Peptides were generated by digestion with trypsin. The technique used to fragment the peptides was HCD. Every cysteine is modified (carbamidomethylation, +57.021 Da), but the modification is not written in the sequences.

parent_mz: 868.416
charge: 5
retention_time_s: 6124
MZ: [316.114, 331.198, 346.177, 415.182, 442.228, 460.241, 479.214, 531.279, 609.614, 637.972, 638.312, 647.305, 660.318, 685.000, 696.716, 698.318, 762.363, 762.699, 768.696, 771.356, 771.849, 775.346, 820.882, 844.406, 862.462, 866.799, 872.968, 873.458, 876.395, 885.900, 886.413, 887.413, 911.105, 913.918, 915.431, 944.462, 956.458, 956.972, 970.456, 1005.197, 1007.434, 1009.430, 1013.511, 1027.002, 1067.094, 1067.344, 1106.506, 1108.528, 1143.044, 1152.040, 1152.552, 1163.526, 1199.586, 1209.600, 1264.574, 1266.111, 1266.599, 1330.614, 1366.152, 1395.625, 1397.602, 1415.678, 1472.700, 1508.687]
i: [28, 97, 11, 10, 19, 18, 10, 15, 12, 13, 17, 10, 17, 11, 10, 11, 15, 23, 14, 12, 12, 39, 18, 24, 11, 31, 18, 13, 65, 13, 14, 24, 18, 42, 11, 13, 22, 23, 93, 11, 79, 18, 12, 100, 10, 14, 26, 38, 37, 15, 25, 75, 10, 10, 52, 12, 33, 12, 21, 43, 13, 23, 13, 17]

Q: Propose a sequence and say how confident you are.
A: FTHESQRQENHFVEGLLYSLDEAVIMTGVMTDEAEPSK
Reliability: firm, 99%

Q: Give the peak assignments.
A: 316.114 (internal DEA), 331.198 (y3), 346.177 (internal IMT), 415.182 (internal DEAV), 442.228 (y4-H2O), 460.241 (y4), 479.214 (internal YSLD), 531.279 (y5), 609.614 (b15 3+), 647.305 (b16 3+), 660.318 (y6), 685.000 (b17 3+), 698.318 (y13 2+), 771.356 (b12 2+), 775.346 (y7), 820.882 (b13 2+), 844.406 (b21 3+), 876.395 (y8), 886.413 (b7), 887.413 (b22 3+), 911.105 (b23 3+), 913.918 (b15 2+), 970.456 (b16 2+), 1007.434 (y9), 1027.002 (b17 2+), 1106.506 (y10), 1108.528 (b18 2+), 1143.044 (b19-H2O 2+), 1152.040 (b19 2+), 1152.552 (b19 2+ isotope), 1163.526 (y11), 1199.586 (b20-H2O 2+), 1264.574 (y12), 1266.111 (b21 2+), 1330.614 (b22 2+), 1366.152 (b23 2+), 1395.625 (y13), 1415.678 (b24 2+), 1472.700 (y27 2+), 1508.687 (y14)

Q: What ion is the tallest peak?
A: For m/z 1027.002, the assignment is b17 2+: the first 17 residues (FTHESQRQENHFVEGLL), charge 2+.